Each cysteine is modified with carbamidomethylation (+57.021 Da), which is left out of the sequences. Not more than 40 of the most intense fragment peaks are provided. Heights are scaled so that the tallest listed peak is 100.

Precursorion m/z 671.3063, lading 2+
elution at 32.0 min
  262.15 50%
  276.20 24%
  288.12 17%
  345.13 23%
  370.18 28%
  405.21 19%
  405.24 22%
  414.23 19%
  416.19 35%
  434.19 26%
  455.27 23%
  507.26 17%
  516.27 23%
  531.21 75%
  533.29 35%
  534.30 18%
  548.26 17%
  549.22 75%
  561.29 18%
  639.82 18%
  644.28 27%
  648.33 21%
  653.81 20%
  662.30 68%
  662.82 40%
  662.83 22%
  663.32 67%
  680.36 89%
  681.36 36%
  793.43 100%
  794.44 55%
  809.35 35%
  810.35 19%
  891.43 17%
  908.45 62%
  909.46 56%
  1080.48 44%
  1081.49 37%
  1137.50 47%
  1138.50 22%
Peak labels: 262.15: y2, 276.20: b2, 405.24: b3, 416.19: y4-H2O, 434.19: y4, 516.27: b4-NH3, 533.29: b4, 549.22: y5, 644.28: y6-H2O, 680.36: b5, 681.36: b5 M+1, 793.43: b6, 794.44: b6 M+1, 809.35: y7, 810.35: y7 M+1, 891.43: b7-NH3, 908.45: b7, 1080.48: b9, 1081.49: b9 M+1, 1137.50: b10, 1138.50: b10 M+1
Hits:
1) FKEQFLDGDGW (99%)
Mass error: -4.2 ppm; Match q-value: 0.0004; Observed mass: 1340.598 Da

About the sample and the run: Derived from Homo sapiens. The sample: material: neural retina; clinical group: healthy (no visual impairment). Enzymatic digestion was performed using chymotrypsin. MS instrument: timsTOF Pro 2. Fragment tolerance: 0.5 m/z.